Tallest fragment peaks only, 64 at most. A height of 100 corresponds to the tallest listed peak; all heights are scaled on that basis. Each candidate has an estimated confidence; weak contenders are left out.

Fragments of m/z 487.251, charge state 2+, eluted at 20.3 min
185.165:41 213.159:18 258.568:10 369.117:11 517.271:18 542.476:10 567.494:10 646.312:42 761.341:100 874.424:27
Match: VLDEEVNR
Reliability: 99%
Modifications: none | Chemical formula: C40H68N12O16 | Calculated monoisotopic mass: 972.4876 Da | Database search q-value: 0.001 | Cleavage: one end was not made by the enzyme
Assignments:
517.27 y4
646.31 y5
761.34 y6
874.42 y7
213.16 b2
185.17 a2

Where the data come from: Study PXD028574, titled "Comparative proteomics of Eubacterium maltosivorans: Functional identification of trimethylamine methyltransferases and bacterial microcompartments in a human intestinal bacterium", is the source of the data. Sample organism: Eubacterium maltosivorans. Sample conditions: material: cells; medium: basal medium with 2.5 g/L peptone and 2.5 g/L yeast extract; treatment: betaine; dose: 20 mM; time: late exponential phase. Cleaved with trypsin. Measured on Orbitrap Exploris 480 (HCD).